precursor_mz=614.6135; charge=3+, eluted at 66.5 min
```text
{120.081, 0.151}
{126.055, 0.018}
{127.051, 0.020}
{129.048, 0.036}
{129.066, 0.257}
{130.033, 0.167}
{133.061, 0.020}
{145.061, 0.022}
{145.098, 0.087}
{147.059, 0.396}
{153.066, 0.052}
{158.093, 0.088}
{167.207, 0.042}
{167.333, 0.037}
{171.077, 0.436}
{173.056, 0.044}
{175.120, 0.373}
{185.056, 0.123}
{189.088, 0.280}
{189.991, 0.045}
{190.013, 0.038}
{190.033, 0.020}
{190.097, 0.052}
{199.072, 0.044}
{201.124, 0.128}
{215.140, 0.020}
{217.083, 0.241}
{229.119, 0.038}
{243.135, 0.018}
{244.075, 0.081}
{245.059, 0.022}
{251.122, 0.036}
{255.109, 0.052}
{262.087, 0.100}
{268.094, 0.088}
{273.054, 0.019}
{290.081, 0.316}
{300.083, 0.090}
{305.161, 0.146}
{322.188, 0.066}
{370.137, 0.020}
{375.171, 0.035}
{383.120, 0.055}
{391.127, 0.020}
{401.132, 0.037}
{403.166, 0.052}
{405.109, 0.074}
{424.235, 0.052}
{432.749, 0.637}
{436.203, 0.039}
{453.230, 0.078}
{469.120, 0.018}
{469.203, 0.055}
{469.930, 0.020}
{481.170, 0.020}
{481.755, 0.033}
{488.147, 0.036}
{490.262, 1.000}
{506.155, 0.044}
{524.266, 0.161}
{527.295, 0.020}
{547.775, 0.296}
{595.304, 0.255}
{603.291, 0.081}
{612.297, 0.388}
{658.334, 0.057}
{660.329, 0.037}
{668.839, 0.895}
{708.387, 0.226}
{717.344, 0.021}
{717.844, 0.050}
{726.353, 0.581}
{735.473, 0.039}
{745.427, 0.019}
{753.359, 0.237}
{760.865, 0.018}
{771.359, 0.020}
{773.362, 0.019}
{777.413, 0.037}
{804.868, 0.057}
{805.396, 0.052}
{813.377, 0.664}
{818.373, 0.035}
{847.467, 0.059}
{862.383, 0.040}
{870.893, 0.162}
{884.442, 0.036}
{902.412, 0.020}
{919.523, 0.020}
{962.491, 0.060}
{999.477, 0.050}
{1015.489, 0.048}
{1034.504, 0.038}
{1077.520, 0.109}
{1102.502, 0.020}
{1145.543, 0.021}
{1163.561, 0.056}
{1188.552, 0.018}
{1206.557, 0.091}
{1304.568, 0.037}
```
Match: TDC[+71.0371]DIEDDRLAAMFR [90%]
Protein: Acetyl-CoA carboxylase 1 (ACACA, Q13085); Location: 1295-1309
Matched peaks:
  490.262 y8²⁺
  668.839 y11²⁺
  813.377 y13²⁺
  432.749 y7²⁺
  726.353 y12²⁺
  612.297 y10²⁺
  175.120 y1
  290.081 DC[+71.0371] internal
  547.775 y9²⁺
  189.088 a2
  595.304 y5
  217.083 b2
  708.387 y6
  870.893 y14²⁺
  524.266 y4
  120.081 imm(F)
  305.161 y2-NH3
  201.124 DI-CO internal
  1077.520 y9-NH3
  262.087 DC[+71.0371]-CO internal
  1206.557 y10-NH3
  158.093 y1-NH3
  603.291 y10-H2O²⁺
  453.230 y3
  405.109 DC[+71.0371]D internal
  322.188 y2
  962.491 y8-NH3
  847.467 y7-NH3
  804.868 y13-NH3²⁺
  424.235 y7-NH3²⁺
  403.166 C[+71.0371]DI internal
  717.844 y12-NH3²⁺
  506.155 b4
  199.072 b2-H2O
  862.383 y14-NH3²⁺
  436.203 y3-NH3
  229.119 DI internal
  660.329 y11-NH3²⁺
  488.147 b4-H2O
  717.344 y12-H2O²⁺
  215.140 IE-CO internal
  391.127 b3
  243.135 IE internal

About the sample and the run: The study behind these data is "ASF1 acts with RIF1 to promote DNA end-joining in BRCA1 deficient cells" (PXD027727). Material from Homo sapiens was analysed. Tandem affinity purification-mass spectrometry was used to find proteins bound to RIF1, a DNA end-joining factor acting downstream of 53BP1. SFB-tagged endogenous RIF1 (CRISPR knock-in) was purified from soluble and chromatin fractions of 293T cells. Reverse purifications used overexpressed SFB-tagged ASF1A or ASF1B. Sample conditions: strain: HEK293T; material: cells; genotype: SFB tag knock-in at endogenous RIF1 N-terminus; treatment: bait: SFB-RIF1; extract: soluble fraction, tandem affinity purification. Proteins were proteolysed with trypsin. Spectra were recorded on Q Exactive HF using HCD fragmentation.